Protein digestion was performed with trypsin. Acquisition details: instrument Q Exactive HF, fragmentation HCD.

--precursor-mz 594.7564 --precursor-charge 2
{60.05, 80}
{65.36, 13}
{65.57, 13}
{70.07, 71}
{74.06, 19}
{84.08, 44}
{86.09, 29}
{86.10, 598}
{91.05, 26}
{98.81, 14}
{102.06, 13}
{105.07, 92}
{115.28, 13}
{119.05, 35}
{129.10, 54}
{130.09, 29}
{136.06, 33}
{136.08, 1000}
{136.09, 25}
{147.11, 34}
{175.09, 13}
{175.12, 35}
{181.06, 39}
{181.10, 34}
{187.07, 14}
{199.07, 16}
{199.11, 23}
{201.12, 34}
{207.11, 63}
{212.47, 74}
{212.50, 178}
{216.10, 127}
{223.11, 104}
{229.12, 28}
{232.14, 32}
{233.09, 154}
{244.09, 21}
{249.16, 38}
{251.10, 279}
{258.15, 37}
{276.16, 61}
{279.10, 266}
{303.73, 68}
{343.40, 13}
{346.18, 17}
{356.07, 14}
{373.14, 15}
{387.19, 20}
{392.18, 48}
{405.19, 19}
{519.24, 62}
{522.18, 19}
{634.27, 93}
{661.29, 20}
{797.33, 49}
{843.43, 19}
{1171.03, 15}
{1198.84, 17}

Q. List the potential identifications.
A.
  YDLYDNEEK, 99%

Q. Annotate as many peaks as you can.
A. 84.08 -> imm K-NH3, 86.10 -> imm L/I, 102.06 -> imm E, 129.10 -> y_1-H2O, 130.09 -> y_1-NH3, 136.08 -> imm Y, 147.11 -> y_1, 201.12 -> DL-CO internal, 216.10 -> NE-CO internal, 229.12 -> DL internal, 244.09 -> NE internal, 251.10 -> a_2, 258.15 -> y_2-H2O, 276.16 -> y_2, 279.10 -> b_2, 373.14 -> NEE internal, 387.19 -> y_3-H2O, 392.18 -> b_3, 405.19 -> y_3, 519.24 -> y_4, 522.18 -> YDNE internal, 634.27 -> y_5, 797.33 -> y_6

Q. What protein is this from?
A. ribonucleoside-diphosphate reductase (nrdF, A0A3F3HC31), residues 232 to 240.